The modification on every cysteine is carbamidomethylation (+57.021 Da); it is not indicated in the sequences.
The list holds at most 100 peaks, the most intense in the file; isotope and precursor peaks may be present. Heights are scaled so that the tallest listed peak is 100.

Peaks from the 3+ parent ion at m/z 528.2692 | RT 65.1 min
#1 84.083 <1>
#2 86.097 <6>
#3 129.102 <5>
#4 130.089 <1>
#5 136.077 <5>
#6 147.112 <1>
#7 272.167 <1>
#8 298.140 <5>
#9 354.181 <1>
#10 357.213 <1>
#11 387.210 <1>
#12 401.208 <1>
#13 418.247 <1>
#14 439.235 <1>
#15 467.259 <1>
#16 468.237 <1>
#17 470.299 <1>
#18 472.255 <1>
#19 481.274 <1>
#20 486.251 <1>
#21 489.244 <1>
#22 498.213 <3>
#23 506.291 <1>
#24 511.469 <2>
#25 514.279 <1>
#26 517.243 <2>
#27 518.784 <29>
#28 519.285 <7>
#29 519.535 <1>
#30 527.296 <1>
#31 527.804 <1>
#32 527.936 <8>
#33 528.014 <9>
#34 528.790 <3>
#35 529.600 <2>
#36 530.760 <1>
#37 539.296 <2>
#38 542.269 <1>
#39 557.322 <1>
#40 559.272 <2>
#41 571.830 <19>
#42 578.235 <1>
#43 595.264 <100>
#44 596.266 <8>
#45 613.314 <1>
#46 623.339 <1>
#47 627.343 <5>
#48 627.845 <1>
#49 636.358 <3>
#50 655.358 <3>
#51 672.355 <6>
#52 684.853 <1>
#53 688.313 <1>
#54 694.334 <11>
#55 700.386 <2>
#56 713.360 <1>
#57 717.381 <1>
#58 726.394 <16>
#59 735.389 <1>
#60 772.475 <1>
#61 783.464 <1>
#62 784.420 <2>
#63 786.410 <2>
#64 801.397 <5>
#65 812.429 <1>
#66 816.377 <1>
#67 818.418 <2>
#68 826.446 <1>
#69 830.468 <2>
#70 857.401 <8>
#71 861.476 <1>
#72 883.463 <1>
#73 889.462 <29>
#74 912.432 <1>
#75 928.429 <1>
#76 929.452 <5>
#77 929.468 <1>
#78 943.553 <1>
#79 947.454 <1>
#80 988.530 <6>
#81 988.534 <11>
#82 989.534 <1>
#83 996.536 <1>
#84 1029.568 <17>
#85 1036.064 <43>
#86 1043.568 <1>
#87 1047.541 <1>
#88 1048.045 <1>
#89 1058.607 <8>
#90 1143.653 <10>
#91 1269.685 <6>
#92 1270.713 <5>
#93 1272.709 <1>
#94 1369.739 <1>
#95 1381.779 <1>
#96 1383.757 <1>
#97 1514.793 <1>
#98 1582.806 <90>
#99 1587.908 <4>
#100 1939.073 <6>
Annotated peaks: 498.213 y3 +CYR, 595.264 y4 +P, 298.140 y4²⁺, 694.334 y5 +V, 857.401 y6 +Y, 928.429 y7 +A, 655.358 b7, 726.394 b8 +A, 889.462 b9 +Y, 988.530 b10 +V, 578.235 y4-NH3, 486.251 b10-NH3²⁺, 517.243 PGGAAY internal, 86.097 imm. L/I, 136.077 imm. Y, 596.266 y4 13C, 989.534 b10 13C
Peptide: MKLPGGAAYVPCYR
Probability correct: 0.90
Alternative assignments: none
Mods: only the fixed ones
Formula: C71H111N19O18S2
Monoisotopic mass: 1581.7796 Da
Precursor error: +3.9 ppm
Bond coverage: 5 of 13
Measured neutral mass: 1581.786 Da

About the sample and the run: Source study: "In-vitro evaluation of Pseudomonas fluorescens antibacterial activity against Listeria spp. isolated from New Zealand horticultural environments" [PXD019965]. In terms of species, the sample is from Pseudomonas fluorescens. Conditions of this sample: material: cells; medium: BHI broth; time: 24 h growth; extract: whole-cell lysate, tryptic digest. For digestion, trypsin was used. Note that the instrument was TripleTOF 6600.